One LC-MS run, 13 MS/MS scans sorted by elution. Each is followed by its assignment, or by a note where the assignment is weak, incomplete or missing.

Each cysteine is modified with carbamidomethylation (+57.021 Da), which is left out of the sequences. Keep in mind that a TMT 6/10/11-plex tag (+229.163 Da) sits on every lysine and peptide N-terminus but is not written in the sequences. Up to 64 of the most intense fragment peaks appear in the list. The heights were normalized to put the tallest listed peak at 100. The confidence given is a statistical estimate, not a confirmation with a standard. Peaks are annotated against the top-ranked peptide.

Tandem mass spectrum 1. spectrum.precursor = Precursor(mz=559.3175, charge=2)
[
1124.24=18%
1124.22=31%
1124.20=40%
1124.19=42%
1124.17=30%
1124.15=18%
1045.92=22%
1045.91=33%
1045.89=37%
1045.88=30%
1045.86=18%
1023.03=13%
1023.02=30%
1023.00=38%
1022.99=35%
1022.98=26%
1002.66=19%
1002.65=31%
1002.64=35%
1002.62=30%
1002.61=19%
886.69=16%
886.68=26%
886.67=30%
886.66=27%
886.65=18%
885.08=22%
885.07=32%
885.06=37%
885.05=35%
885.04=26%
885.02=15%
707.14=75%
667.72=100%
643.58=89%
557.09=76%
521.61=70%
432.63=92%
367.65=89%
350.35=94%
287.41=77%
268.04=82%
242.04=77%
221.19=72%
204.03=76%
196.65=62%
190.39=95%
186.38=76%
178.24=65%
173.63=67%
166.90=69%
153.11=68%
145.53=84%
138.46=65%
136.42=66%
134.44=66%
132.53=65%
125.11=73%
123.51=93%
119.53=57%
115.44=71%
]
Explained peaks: none made
Best candidate: unknown

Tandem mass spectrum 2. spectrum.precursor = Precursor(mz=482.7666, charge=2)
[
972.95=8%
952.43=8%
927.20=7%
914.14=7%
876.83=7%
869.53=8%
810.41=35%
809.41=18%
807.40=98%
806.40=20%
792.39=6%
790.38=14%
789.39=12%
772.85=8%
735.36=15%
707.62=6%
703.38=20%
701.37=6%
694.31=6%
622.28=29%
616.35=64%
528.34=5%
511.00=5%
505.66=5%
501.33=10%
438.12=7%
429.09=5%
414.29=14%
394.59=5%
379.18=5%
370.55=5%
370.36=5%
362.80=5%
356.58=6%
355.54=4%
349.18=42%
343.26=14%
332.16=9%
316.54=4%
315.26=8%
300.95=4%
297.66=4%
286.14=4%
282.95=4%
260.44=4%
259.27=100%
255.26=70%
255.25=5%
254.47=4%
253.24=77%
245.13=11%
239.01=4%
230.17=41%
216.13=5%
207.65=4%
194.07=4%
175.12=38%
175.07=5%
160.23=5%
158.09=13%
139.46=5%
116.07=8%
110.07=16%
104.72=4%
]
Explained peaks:
175.12 y1
349.18 y3
622.28 y6
343.26 b1
414.29 b2
501.33 b3
616.35 b4
703.38 b5
158.09 y1-NH3
245.13 y2-NH3
332.16 y3-NH3
315.26 a1
230.17 whole tag
Best candidate: IASDSSR
Match confidence: 75%
Next best: none

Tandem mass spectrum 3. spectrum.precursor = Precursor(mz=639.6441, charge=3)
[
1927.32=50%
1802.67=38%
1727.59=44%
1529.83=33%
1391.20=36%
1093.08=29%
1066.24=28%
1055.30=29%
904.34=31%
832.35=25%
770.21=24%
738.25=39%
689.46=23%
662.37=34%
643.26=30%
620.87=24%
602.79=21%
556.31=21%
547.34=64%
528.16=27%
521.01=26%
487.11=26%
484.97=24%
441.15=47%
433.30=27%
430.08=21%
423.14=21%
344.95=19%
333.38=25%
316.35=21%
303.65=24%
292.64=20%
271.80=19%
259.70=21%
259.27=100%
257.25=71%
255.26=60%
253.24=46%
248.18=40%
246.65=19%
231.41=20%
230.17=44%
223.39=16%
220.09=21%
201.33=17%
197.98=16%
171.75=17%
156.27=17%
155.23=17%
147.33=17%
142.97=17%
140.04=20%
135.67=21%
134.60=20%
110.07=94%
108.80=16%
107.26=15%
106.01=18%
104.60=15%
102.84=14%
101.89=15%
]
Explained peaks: none made
Best candidate: unknown

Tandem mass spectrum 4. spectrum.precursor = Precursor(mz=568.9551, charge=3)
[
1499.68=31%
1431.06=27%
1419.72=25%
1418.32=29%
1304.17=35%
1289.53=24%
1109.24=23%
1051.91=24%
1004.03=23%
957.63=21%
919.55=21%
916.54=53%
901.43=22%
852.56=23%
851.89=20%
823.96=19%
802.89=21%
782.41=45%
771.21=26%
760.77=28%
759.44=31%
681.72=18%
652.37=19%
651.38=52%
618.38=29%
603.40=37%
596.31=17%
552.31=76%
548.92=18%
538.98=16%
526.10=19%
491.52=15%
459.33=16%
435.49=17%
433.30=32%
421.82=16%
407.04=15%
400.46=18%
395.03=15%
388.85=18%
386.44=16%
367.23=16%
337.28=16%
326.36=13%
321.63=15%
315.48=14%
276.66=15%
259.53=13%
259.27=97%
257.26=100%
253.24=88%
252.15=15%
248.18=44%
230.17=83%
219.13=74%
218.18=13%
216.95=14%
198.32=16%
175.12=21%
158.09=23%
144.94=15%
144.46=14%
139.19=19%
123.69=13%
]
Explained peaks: none made
Best candidate: unassigned

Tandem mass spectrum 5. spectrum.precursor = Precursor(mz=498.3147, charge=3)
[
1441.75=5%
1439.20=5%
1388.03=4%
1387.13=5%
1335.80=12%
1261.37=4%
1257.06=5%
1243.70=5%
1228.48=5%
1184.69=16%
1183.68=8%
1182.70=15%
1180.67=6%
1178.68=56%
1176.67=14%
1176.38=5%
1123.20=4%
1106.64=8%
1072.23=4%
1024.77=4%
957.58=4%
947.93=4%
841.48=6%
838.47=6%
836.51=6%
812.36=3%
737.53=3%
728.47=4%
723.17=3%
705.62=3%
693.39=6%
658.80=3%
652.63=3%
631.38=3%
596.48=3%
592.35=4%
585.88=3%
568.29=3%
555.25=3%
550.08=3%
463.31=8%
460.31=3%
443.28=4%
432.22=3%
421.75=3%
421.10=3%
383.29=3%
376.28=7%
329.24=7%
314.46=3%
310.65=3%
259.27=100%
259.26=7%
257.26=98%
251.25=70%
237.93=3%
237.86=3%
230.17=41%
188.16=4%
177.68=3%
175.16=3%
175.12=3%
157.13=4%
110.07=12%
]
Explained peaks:
376.28 y1
463.31 y2
592.35 y3
693.39 y4
329.24 b1
443.28 b2
230.17 whole tag
Best candidate: VNKTESK
Match confidence: 90%
Next best: none
Mods: only the fixed ones; Bonds covered: 6 of 6; Order not fixed by the main ion series: none

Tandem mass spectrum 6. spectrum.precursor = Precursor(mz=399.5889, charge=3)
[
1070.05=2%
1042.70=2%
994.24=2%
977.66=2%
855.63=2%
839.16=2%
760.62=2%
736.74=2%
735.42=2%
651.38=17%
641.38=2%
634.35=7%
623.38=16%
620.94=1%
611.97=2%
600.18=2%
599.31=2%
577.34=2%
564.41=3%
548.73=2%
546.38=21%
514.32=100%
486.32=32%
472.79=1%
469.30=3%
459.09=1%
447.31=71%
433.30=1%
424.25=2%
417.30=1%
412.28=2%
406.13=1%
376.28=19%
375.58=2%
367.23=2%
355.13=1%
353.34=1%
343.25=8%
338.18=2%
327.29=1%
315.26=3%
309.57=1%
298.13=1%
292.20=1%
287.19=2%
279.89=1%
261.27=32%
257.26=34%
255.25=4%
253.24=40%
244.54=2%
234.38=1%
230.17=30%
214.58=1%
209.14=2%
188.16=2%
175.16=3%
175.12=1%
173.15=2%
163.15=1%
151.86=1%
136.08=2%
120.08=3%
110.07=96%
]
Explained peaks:
376.28 y1
447.31 y2
546.38 y3
343.25 b1
514.32 b3
651.38 b4
634.35 b4-NH3
315.26 a1
486.32 a3
623.38 a4
110.07 Imm-H
230.17 whole tag
Best candidate: LGNHVAK
Match confidence: 70%
Next best: none

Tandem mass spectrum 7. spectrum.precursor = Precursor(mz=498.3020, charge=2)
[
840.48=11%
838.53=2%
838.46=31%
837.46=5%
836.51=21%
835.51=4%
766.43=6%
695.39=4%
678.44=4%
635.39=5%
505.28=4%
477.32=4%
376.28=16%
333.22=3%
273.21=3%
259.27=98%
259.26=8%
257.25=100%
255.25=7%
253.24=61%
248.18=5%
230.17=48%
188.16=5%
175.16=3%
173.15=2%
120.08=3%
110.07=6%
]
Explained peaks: none made
Best candidate: none found

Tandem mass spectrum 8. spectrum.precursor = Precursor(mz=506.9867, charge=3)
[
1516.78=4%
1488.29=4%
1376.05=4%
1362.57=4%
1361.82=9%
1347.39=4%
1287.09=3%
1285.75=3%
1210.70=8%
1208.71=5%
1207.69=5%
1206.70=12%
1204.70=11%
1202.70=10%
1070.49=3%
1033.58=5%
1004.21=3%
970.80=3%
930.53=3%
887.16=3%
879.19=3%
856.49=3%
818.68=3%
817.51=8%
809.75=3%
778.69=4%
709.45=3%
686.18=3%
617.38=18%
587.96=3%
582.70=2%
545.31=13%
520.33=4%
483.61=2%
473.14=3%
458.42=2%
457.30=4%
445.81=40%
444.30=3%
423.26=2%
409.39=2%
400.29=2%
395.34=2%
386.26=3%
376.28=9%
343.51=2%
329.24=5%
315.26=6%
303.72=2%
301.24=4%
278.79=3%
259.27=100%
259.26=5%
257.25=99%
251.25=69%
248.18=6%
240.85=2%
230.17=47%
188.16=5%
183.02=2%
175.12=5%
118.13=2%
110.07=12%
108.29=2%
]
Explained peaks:
376.28 y1
520.33 y3
617.38 y4
329.24 b1
545.31 b3
301.24 a1
230.17 whole tag
Best candidate: VTDKPSGK
Match confidence: 75%
Next best: none

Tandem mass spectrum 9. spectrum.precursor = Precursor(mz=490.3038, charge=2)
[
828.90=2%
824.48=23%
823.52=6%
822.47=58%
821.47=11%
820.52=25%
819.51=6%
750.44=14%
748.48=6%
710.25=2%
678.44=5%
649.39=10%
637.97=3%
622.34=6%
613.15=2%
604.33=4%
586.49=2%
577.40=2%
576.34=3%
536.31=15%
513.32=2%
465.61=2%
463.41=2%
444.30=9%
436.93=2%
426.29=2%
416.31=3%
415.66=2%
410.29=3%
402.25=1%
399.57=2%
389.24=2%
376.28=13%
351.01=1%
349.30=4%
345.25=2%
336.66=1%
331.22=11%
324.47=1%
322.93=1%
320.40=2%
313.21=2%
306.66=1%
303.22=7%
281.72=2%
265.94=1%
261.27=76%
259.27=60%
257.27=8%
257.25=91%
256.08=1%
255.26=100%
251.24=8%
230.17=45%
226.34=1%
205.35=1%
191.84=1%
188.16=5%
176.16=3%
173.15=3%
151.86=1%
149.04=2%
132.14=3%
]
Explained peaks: none made
Best candidate: unidentified

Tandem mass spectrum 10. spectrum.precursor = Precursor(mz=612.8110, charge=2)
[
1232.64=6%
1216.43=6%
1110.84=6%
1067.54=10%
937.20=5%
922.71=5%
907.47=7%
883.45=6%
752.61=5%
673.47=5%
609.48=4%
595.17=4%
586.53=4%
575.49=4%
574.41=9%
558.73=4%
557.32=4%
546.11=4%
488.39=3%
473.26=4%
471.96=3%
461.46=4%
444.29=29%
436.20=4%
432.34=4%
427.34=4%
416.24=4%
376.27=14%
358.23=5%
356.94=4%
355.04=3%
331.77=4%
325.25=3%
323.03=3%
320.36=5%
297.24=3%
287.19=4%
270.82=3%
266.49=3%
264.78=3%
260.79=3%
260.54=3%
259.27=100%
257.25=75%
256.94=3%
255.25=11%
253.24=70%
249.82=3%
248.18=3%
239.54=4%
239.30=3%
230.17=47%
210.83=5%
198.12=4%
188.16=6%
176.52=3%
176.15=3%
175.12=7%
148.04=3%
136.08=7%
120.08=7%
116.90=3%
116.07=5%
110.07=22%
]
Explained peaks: none made
Best candidate: no reliable match

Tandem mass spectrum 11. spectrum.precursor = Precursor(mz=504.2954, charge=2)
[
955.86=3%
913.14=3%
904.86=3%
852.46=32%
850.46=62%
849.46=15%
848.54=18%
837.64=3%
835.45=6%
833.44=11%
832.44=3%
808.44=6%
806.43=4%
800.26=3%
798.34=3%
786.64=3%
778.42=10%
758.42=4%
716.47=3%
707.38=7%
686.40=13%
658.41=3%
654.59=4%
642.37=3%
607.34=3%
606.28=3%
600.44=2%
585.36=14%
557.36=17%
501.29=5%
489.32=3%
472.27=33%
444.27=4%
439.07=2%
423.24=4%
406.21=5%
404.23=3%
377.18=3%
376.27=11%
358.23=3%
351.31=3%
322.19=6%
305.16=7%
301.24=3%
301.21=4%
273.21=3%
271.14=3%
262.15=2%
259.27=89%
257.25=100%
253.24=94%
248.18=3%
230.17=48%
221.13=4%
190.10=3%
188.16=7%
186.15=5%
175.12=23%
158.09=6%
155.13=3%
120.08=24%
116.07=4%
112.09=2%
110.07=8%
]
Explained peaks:
175.12 y1
322.19 y2
423.24 y3
707.38 y6
301.21 b1
358.23 b2
472.27 b3
585.36 b4
686.40 b5
158.09 y1-NH3
305.16 y2-NH3
406.21 y3-NH3
273.21 a1
444.27 a3
557.36 a4
658.41 a5
112.09 Imm-R-NH3
120.08 Imm-F
230.17 whole tag
Best candidate: AGNLTFR
Match confidence: 80%
Next best: none

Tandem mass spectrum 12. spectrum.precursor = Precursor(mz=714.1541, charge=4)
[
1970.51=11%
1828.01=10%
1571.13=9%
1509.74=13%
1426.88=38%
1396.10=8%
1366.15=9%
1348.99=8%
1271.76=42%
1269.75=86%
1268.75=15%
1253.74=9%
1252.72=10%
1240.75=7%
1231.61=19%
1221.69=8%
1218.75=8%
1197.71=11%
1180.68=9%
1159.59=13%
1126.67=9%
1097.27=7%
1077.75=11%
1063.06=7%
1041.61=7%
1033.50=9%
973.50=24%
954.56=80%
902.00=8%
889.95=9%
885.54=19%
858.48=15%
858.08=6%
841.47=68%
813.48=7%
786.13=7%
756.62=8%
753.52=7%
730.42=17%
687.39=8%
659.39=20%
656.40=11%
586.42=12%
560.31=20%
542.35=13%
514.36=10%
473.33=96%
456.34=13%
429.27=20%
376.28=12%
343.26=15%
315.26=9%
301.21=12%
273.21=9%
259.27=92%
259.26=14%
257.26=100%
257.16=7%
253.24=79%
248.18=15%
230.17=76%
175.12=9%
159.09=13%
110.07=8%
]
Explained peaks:
175.12 y1
560.31 y5
659.39 y6
730.42 y7
858.48 y8
973.50 y9
1159.59 y10
257.16 y2-NH3
110.07 Imm-H
159.09 Imm-W
230.17 whole tag
Best candidate: KGKEHIGQEWDQAVNTAVR
Match confidence: 90%
Next best: none
Mods: only the fixed ones; Bonds covered: 7 of 18; Order not fixed by the main ion series: K1-E9, N15-V18

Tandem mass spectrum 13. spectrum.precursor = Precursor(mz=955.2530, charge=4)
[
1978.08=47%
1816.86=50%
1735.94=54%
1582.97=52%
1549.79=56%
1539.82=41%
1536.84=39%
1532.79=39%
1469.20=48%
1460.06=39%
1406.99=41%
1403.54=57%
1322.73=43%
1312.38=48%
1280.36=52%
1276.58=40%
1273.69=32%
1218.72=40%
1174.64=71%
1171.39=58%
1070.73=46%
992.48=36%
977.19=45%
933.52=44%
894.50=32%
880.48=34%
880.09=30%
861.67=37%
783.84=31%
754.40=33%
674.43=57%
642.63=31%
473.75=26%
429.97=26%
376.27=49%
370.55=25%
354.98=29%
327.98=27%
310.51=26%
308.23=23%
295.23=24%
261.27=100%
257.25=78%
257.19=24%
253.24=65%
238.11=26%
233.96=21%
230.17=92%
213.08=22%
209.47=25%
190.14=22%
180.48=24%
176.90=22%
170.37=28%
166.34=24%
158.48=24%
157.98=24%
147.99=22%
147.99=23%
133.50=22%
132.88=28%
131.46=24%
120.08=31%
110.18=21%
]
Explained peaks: none made
Best candidate: unidentified

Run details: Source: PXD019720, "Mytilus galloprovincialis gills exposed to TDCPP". The sample material stems from Mytilus galloprovincialis. Experimental condition: run type: fraction series; material: gills; mixed conditions: control, solvent control (acetone) and TDCPP 10 µg/L at 7 and 28 days; extract: high pH reversed-phase peptide fraction; fraction: fraction 6. Digestion of the proteins employed trypsin. What were the spectra measured on? LTQ Orbitrap Elite.